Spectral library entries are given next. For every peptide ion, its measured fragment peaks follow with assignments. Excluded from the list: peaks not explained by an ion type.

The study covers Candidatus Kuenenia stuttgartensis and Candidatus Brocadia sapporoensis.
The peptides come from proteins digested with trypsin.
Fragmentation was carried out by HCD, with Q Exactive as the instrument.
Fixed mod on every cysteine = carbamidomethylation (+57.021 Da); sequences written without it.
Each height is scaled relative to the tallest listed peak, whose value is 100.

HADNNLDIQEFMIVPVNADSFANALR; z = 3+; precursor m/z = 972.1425
120.081 48 immonium F
158.092 2 y1-NH3
169.133 20 internal-VP-CO
175.119 9 y1
186.087 2 internal-NA
197.128 11 internal-VP
201.123 3 internal-LD-CO
209.103 4 b2
214.118 1 internal-VN
217.136 3 internal-MI-CO
228.133 1 internal-NL
229.118 3 internal-LD
230.113 3 internal-QE-CO
240.097 3 internal-QE-H2O
242.149 6 internal-IQ
245.131 1 internal-MI
249.123 3 internal-EF-CO
251.120 2 internal-FM-CO
258.108 20 internal-QE
277.117 4 internal-EF
279.115 3 internal-FM
288.202 3 y2
301.113 1 internal-ADN
306.119 2 b3-H2O
311.170 7 internal-PVN
324.129 1 b3
333.153 1 b6²⁺
357.176 2 internal-DIQ
359.239 3 y3
371.191 4 internal-IQE
382.207 3 internal-PVNA
390.666 3 b7²⁺
405.176 4 internal-QEF
408.158 1 internal-EFM
438.172 2 b4
447.208 6 b8²⁺
456.255 2 y4-NH3
473.282 4 y4
486.218 2 internal-DIQE
497.234 4 internal-PVNAD
511.237 2 b9²⁺
544.319 4 y5
552.215 6 b5
567.245 2 b10-NH3²⁺
575.758 14 b10²⁺
584.266 1 internal-PVNADS
637.304 1 a6
637.826 2 y12²⁺
648.272 2 b6-NH3
649.293 1 b11²⁺
665.298 12 b6
691.387 4 y6
762.314 2 b7-H2O
763.299 1 b7-NH3
778.418 25 y7
780.325 32 b7
865.413 3 a8
875.397 2 b8-H2O
876.382 2 b8-NH3
893.409 26 b8
893.443 7 y8
964.482 7 y9
1021.467 11 b9
1061.500 2 y10-NH3
1078.524 16 y10
1132.499 1 b10-H2O
1133.481 2 b10-NH3
1150.509 32 b10
1177.593 7 y11
1256.635 3 y12-H2O
1257.617 4 y12-NH3
1258.621 4 y12-NH3 M+1
1274.646 100 y12
1280.553 2 b11-NH3
1297.577 16 b11
1373.715 14 y13
1400.624 2 a12
1410.607 2 b12-H2O
1411.593 2 b12-NH3
1428.617 19 b12
1486.798 7 y14
1541.700 4 b13
1617.841 2 y15
1640.769 4 b14
How sure: secure, 99%

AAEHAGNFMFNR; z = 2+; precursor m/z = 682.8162
102.056 17 immonium E
104.054 7 immonium M
110.072 100 immonium H
115.088 13 a2
120.082 17 immonium F
143.082 12 b2
158.093 8 y1-NH3
175.120 32 y1
272.135 4 y2-NH3
338.145 8 internal-AEH
381.189 11 a4
409.185 13 b4
547.257 9 y9²⁺
567.272 7 y4
828.384 5 y6
885.407 37 y7
956.441 45 y8
How sure: secure, 99%

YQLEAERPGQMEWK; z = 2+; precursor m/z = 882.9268
129.103 54 y1-H2O
130.087 29 y1-NH3
136.076 100 immonium Y
147.113 35 y1
155.083 3 internal-PG
159.092 43 immonium W
173.092 4 internal-EA-CO
186.088 18 internal-GQ
201.087 5 internal-EA
242.150 7 internal-QL
264.134 4 a2
275.104 21 b2-NH3
283.143 11 internal-PGQ
292.130 66 b2
315.184 5 y2-H2O
316.166 8 y2-NH3
333.193 34 y2
405.217 8 b3
444.228 6 y3-H2O
462.238 4 y3
737.366 9 y12²⁺
801.384 4 y13²⁺
857.408 5 y7-H2O
875.410 9 y7
890.444 13 b7
1031.506 10 y8
1172.588 5 b10
1231.599 12 y10
1303.611 5 b11
1360.650 23 y11
1432.670 26 b12
1473.736 30 y12
How sure: secure, 99%